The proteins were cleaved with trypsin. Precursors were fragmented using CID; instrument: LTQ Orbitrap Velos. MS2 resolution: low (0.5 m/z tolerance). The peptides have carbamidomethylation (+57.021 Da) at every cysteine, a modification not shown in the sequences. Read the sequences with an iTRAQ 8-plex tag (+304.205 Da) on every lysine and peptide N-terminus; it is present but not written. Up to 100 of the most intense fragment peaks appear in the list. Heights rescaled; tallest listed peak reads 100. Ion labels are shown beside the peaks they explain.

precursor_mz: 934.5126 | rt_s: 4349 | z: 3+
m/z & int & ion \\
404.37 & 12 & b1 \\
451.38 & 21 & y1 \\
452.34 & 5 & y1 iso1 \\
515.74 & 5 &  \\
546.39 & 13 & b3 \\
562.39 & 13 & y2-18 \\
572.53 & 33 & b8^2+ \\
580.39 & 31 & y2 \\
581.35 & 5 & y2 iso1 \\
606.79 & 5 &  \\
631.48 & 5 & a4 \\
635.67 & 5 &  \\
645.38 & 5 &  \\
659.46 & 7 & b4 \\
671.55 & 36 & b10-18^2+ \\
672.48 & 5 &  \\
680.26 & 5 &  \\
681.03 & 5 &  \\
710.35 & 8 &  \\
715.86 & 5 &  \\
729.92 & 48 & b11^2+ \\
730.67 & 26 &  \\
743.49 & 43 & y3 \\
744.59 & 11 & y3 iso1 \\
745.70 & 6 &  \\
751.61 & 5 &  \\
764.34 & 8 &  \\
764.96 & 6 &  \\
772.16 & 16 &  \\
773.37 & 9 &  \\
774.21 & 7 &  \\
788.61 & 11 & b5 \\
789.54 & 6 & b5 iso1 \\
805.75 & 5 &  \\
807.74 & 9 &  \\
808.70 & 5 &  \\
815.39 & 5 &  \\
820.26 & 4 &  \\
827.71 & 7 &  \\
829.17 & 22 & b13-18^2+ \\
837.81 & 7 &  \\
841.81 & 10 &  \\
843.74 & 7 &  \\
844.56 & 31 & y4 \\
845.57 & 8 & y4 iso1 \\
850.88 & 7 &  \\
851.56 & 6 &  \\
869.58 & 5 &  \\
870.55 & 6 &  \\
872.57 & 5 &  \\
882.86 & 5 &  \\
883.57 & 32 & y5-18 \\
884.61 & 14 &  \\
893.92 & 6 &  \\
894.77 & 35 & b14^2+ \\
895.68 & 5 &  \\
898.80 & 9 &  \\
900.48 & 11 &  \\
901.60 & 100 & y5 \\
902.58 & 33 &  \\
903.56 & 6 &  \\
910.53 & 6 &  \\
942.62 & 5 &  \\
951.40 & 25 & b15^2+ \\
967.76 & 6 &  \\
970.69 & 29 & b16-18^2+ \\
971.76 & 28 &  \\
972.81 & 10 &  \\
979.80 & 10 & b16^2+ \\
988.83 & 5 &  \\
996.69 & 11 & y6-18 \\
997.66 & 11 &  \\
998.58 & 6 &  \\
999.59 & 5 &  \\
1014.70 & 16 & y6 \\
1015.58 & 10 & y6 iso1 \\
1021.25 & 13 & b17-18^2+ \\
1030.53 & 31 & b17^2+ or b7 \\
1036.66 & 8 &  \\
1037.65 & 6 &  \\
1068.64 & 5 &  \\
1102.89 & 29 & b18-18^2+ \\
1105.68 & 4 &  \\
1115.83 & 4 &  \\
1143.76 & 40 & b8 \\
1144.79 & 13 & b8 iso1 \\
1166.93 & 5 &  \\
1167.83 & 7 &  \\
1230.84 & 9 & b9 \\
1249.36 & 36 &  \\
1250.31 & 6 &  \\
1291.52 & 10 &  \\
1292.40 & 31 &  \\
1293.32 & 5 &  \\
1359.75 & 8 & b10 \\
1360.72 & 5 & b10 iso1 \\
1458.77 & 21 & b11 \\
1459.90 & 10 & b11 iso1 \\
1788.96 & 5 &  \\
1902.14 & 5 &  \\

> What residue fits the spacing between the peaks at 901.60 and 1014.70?
gap=113.10; residue=leucine or isoleucine (L/I); residue mass=113.08

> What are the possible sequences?
VAALENQISEVSELLGTYEK, very strong, 99%

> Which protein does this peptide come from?
GRIP and coiled-coil domain-containing protein 1 (Gcc1, A6IEA5, Rattus norvegicus), residues 363 to 382.